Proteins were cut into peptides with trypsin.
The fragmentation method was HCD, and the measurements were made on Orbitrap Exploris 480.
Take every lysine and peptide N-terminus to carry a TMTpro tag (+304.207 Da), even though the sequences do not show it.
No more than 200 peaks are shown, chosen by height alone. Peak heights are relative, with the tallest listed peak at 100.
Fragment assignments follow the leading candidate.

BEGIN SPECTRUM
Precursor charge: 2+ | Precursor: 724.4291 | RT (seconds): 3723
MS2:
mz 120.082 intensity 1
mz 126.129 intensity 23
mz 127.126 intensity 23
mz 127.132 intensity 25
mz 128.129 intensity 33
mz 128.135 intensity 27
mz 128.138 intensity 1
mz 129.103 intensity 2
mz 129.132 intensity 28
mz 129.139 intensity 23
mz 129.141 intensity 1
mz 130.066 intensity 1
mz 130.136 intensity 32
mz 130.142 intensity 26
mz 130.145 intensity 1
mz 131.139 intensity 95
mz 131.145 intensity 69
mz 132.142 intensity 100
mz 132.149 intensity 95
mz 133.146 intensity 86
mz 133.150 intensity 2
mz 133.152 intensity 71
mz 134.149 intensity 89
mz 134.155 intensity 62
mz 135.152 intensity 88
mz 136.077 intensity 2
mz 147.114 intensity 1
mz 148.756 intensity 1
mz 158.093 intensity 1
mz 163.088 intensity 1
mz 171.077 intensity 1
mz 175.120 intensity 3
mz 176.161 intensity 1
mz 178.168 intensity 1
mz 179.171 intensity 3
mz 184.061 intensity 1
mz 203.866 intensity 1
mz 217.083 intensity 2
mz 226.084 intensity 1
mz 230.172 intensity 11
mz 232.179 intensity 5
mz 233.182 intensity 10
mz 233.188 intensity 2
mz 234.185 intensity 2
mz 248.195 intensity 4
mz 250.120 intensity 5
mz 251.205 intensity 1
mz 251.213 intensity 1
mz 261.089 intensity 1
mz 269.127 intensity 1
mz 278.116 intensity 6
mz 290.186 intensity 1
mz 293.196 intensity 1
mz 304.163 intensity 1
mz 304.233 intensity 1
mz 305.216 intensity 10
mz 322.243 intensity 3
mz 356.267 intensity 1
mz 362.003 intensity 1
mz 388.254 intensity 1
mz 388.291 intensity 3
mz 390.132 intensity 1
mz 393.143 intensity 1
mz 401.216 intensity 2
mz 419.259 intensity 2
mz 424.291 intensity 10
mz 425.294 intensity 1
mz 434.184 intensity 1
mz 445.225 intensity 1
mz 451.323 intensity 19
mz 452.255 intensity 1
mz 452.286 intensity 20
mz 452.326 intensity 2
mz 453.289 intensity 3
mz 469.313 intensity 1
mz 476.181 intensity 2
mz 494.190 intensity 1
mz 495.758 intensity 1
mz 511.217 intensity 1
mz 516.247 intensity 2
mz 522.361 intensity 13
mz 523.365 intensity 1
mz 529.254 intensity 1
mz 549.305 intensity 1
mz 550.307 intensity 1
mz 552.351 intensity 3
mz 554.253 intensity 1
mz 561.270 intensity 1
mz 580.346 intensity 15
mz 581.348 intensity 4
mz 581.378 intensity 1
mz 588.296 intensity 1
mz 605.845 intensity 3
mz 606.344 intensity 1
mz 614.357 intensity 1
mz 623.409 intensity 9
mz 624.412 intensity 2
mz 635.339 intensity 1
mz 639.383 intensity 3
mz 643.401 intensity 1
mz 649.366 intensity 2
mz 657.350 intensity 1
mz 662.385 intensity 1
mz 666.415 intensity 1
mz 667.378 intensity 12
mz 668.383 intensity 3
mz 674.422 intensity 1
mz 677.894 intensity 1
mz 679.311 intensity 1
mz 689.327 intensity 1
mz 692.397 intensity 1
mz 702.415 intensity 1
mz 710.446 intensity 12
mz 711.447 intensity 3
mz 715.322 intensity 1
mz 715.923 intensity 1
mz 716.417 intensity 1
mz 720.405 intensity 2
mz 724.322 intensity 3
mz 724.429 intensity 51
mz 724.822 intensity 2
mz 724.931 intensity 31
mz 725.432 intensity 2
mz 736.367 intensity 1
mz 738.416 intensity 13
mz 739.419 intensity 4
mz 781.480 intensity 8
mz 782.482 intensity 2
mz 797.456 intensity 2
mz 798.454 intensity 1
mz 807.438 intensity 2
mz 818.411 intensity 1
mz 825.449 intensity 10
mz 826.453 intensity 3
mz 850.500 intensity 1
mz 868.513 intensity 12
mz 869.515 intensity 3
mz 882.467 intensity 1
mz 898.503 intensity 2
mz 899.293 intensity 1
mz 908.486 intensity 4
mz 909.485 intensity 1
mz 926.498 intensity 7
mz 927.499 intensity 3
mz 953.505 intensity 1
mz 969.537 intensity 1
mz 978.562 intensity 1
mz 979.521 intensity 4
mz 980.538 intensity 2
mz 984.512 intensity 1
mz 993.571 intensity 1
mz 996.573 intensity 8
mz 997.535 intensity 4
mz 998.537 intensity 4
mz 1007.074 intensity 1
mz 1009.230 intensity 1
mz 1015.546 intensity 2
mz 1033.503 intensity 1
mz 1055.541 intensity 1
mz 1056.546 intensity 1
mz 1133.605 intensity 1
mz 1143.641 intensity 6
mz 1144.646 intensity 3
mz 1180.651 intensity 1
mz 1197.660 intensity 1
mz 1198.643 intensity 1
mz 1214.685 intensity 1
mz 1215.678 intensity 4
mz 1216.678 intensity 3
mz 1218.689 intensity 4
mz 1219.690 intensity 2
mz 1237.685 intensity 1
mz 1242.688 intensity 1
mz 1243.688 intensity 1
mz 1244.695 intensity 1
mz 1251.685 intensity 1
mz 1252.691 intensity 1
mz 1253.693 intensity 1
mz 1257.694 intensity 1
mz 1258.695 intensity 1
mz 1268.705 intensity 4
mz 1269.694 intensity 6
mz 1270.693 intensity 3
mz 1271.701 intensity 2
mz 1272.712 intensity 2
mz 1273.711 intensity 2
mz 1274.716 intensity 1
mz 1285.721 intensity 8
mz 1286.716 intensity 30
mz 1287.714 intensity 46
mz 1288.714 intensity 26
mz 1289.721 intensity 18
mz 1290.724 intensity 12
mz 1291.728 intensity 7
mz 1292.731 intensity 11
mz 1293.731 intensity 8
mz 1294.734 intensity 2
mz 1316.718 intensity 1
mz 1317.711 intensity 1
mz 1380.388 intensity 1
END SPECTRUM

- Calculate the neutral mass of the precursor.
  Mass (neutral) 1446.844 Da, computed as (m/z − 1.00728) × 2.

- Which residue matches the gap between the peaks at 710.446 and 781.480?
  A difference of 71.034 is observed; it matches alanine (A), residue mass 71.037.

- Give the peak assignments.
  451.323: y1, 522.361: y2, 623.409: y3, 710.446: y4, 781.480: y5, 868.513: y6, 996.573: y7, 452.286: b1, 580.346: b2, 667.378: b3, 738.416: b4, 825.449: b5, 926.498: b6, 997.535: b7, 850.500: y6-H2O, 978.562: y7-H2O, 649.366: b3-H2O, 720.405: b4-H2O, 807.438: b5-H2O, 908.486: b6-H2O, 979.521: b7-H2O, 424.291: a1, 552.351: a2, 639.383: a3, 797.456: a5, 898.503: a6, 969.537: a7, 724.429: parent²⁺, 120.082: immonium F, 305.216: whole tag, 126.129: reporter ion, 127.126: reporter ion, 127.132: reporter ion, 128.129: reporter ion, 128.135: reporter ion, 128.138: reporter ion, 129.132: reporter ion, 129.139: reporter ion, 129.141: reporter ion, 130.136: reporter ion, 130.142: reporter ion, 130.145: reporter ion, 131.139: reporter ion, 131.145: reporter ion, 132.142: reporter ion, 132.149: reporter ion, 133.146: reporter ion, 133.150: reporter ion, 133.152: reporter ion, 134.149: reporter ion, 134.155: reporter ion, 135.152: reporter ion, 425.294: a1+i, 452.326: y1+i, 453.289: b1+i, 523.365: y2+i, 581.348: b2+i, 624.412: y3+i, 668.383: b3+i, 711.447: y4+i, 724.931: parent²⁺+i, 725.432: parent²⁺+2i, 739.419: b4+i, 782.482: y5+i, 798.454: a5+i, 826.453: b5+i, 869.515: y6+i, 909.485: b6-H2O+i, 927.499: b6+i, 998.537: b7+i

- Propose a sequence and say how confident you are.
  FQSASTAK, 99%

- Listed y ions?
  y1, y2, y3, y4, y5, y6 and y7.

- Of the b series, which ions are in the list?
  b1, b2, b3, b4, b5, b6 and b7.

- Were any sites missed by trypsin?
  None.